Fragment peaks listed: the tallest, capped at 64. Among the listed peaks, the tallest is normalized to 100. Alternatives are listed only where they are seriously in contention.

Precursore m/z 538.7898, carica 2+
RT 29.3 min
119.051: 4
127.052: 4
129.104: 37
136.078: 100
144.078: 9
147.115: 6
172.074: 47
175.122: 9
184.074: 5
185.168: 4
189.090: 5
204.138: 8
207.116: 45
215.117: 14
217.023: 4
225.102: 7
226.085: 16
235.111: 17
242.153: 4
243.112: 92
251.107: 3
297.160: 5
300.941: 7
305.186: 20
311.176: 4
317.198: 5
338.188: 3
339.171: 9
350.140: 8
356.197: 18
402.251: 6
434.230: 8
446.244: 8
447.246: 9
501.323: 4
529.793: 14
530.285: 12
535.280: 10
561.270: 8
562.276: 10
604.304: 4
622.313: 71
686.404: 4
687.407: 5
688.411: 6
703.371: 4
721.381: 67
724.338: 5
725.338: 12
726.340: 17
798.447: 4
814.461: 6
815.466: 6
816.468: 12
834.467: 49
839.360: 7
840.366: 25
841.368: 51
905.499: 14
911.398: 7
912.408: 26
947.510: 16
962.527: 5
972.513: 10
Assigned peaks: y1-H2O 129.104, a2 144.078, y1 147.115, b2 172.074, internal-ST 189.090, y2 204.138, a3 215.117, b3-H2O 225.102, b3-NH3 226.085, internal-GAL 242.153, b3 243.112, y3 305.186, b4-H2O 338.188, b4-NH3 339.171, b4 356.197, y4 434.230, y5 535.280, y6-H2O 604.304, y6 622.313, y7-H2O 703.371, y7 721.381, y8 834.467, y9 905.499, y10 962.527
Ranked matches:
  NGALVSTETGK | 99%
Modified residues: none
Chemical formula: C44H77N13O18
Calculated monoisotopic mass: 1075.5510 Da
Precursor error: +13.1 ppm
Share of listed intensity explained: 51%
Observed mass: 1075.565 Da
Probable second peptide in the scan: KMQNAVGLGR (2+), giving y1 175.122, y4 402.251, y5 501.323, y7 686.404, y8 814.461

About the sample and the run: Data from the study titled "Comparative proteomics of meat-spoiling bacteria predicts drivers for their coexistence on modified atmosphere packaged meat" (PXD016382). Experimental condition: material: bacterial cells; medium: meat simulation medium; time: exponential growth phase. Protease for the digest: trypsin. Acquisition details: instrument Q Exactive HF-X, fragmentation HCD.